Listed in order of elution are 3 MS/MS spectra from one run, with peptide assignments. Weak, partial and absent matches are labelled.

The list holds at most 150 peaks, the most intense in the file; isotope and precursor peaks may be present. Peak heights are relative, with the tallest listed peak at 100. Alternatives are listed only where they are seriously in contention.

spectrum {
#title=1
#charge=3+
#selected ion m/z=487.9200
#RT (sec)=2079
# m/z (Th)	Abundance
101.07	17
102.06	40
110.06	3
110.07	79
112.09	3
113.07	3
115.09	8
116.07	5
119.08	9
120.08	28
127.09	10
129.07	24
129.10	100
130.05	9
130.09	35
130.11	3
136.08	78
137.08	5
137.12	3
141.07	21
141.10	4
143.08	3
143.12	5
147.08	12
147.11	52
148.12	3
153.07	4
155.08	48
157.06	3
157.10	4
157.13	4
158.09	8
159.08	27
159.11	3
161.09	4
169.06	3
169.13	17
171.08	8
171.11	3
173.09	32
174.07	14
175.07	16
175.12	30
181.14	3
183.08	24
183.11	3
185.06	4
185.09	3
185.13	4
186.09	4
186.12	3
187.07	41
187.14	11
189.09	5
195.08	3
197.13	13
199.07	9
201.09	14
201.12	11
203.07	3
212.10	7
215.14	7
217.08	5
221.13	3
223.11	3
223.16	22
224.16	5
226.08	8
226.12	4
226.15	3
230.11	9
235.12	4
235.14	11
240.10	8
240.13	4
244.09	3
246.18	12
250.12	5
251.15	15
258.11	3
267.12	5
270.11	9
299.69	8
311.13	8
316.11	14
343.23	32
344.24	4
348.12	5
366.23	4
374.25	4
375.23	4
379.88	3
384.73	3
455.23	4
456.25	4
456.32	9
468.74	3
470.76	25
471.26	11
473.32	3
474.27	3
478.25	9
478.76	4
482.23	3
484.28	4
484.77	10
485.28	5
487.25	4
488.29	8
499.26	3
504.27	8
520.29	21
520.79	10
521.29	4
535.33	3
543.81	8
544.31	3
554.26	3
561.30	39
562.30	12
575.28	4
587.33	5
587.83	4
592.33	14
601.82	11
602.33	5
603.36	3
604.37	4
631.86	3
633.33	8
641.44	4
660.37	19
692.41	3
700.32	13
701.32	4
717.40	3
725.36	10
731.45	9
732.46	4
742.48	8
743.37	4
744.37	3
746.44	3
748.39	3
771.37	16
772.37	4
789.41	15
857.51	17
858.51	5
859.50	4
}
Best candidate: EASSTQDTGKLPVK at M+1
Est. probability: 55%
Could also be: EASSTQ(deam)DTGKLPVK, probability 35%
Deamidation and a 13C precursor both add about 1 Da.
Peaks accounted for, taking the likeliest candidate:
ion	m/z
imm Q	101.07
a1	102.06
y1-H2O	129.10
y1-NH3	130.09
y1-H2O M+1	130.11
y1	147.11
y1 M+1	148.12
a2	173.09
b2-H2O	183.08
b2	201.09
y2	246.18
b3-H2O	270.11
y3	343.23
y3 M+1	344.24
y4	456.32
y9-H2O(2+)	484.28
y9-NH3(2+)	484.77
y9-NH3(2+) M+1	485.28
y10(2+)	543.81
y10(2+) M+1	544.31
y11(2+)	587.33
y11(2+) M+1	587.83
y6	641.44
y7	742.48
y8	857.51
y8 M+1	858.51

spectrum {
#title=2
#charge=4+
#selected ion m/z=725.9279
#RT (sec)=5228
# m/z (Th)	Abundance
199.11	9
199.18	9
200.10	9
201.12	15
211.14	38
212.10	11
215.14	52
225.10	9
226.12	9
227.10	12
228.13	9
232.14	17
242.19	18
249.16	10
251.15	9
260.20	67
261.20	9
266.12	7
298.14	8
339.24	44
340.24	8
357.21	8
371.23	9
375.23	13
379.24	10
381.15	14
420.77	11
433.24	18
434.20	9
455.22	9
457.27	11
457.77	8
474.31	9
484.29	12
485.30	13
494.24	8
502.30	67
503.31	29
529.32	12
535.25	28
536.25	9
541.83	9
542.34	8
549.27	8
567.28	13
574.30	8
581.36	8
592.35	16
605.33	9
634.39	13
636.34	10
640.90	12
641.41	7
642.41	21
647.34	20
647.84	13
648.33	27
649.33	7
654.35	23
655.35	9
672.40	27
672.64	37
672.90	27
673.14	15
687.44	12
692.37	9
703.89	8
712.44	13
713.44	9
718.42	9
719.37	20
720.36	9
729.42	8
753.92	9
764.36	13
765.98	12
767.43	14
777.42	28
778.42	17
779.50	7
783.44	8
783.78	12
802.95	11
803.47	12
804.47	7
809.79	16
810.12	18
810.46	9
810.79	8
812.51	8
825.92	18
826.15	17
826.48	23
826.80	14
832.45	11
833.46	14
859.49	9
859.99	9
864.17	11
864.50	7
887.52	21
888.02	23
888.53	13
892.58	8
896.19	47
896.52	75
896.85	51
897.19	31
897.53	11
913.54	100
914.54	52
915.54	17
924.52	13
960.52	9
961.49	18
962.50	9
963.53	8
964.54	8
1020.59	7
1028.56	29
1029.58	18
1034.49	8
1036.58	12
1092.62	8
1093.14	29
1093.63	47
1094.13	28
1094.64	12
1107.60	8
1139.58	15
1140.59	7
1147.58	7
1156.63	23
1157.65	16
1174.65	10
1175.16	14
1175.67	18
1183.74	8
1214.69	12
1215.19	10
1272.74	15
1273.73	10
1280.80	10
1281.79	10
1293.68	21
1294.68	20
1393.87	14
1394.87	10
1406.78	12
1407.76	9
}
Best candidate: TIPIKYPLKEIVVIHQDPEALKDIK
Est. probability: 99%
Modifications: none; Chemical formula: C136H226N32O37; Explained intensity: 54%; Bonds covered: 15 of 24
Peaks accounted for:
ion	m/z
b2	215.14
y2-H2O	242.19
y2	260.20
y2 M+1	261.20
int PEA	298.14
int PIK	339.24
int PIK M+1	340.24
y3-H2O	357.21
int LKE	371.23
y3	375.23
int HQD	381.15
y8(2+)	457.27
y8(2+) M+1	457.77
int IHQD	494.24
int PIKY	502.30
y4	503.31
int PLKEI	581.36
b10(2+)	592.35
y11(2+)	647.34
y11(2+) M+1	647.84
int PEALKD	654.35
int PEALKD M+1	655.35
y23(4+)	672.40
y23(4+) M+1	672.64
y23(4+) M+2	672.90
y23(4+) M+3	673.14
y6	687.44
y12(2+)	703.89
int PIKYPL	712.44
int PIKYPL M+1	713.44
y20(3+)	783.44
y20(3+) M+1	783.78
y14(2+)	802.95
y21(3+)	826.15
y21(3+) M+1	826.48
y15(2+)	859.49
y15(2+) M+1	859.99
y23(3+)	896.19
y23(3+) M+1	896.52
y23(3+) M+2	896.85
y23(3+) M+3	897.19
y8	913.54
y8 M+1	914.54
y8 M+2	915.54
y9	1028.56
y19(2+)	1093.14
y19(2+) M+1	1093.63
y19(2+) M+2	1094.13
y19(2+) M+3	1094.64
y10-NH3	1139.58
y10-NH3 M+1	1140.59
y10	1156.63
y20(2+)	1174.65
y11	1293.68
y11 M+1	1294.68
y12	1406.78

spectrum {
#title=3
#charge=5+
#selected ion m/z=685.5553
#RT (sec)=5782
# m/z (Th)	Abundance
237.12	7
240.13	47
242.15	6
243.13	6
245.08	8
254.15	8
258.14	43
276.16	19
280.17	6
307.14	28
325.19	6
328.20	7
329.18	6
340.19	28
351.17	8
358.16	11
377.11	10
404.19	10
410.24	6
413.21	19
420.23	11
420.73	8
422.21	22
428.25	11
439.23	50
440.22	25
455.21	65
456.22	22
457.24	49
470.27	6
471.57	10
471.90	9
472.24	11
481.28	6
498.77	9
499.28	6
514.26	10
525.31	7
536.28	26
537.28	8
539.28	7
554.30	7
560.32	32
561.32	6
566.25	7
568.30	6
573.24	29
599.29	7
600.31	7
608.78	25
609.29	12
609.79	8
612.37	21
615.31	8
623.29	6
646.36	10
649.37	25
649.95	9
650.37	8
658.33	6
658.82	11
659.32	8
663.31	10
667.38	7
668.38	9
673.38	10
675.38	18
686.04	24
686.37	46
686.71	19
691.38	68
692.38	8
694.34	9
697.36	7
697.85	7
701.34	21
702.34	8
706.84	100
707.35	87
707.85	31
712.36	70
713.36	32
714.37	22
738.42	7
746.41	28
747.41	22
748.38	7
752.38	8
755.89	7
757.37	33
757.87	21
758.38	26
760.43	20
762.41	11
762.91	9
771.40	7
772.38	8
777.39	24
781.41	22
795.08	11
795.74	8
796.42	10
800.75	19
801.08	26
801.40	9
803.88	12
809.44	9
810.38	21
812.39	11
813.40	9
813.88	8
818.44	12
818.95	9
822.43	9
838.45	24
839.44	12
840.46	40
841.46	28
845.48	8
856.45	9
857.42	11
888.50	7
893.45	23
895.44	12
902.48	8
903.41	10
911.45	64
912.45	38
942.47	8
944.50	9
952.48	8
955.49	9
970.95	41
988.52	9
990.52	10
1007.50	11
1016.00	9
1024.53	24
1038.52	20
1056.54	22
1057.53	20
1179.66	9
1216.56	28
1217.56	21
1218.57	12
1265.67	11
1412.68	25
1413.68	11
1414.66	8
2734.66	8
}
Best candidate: EKAQPLEDLAGLKELFQTPVC(cam)TDKPTTHEK
Est. probability: 99%
Modifications: carbamidomethylation on C21; Chemical formula: C150H243N39O50S; Explained intensity: 62%; Bonds covered: 22 of 29
Peaks accounted for:
ion	m/z
b2-H2O	240.13
int LAG	242.15
int LE	243.13
int ED	245.08
b2	258.14
y2	276.16
b6-H2O(2+)	325.19
int KAQ	328.20
b3	329.18
int PLE	340.19
int LED	358.16
int C(cam)TD	377.11
int AQPL	410.24
y3	413.21
int GLKE	428.25
b4-H2O	439.23
int PLED	455.21
int PLED M+1	456.22
b4	457.24
y12(3+)	471.57
y12(3+) M+1	471.90
y12(3+) M+2	472.24
y4	514.26
b5-H2O	536.28
b5-NH3	537.28
b10-H2O(2+)	539.28
b5	554.30
int PTTHE	566.25
int PLEDL	568.30
int PVC(cam)TD	573.24
y10(2+)	608.78
y10(2+) M+1	609.29
y10(2+) M+2	609.79
y5	615.31
b6-H2O	649.37
b6-H2O M+1	650.37
b6	667.38
y6-H2O	694.34
y12-H2O(2+)	697.85
y12(2+)	706.84
y12(2+) M+1	707.35
y12(2+) M+2	707.85
y6	712.36
y6 M+1	713.36
y6 M+2	714.37
y13-H2O(2+)	748.38
y13(2+)	757.37
y13(2+) M+1	757.87
b7	796.42
y21(3+)	800.75
y21(3+) M+1	801.08
b15-H2O(2+)	809.44
y14-H2O(2+)	812.39
b15(2+)	818.44
b15(2+) M+1	818.95
y7-H2O	822.43
y22(3+)	838.45
y7	840.46
y7 M+1	841.46
b8-H2O	893.45
b8	911.45
b8 M+1	912.45
y16-H2O(2+)	942.47
y8	955.49
b9-NH3	1007.50
y17(2+)	1016.00
b9	1024.53
y9-H2O	1038.52
y9	1056.54
y9 M+1	1057.53
y10	1216.56
y10 M+1	1217.56
y10 M+2	1218.57
b12	1265.67
y12	1412.68
y12 M+1	1413.68

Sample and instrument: The sample originates from Homo sapiens. Protein digestion was performed with trypsin. Fragmentation by HCD.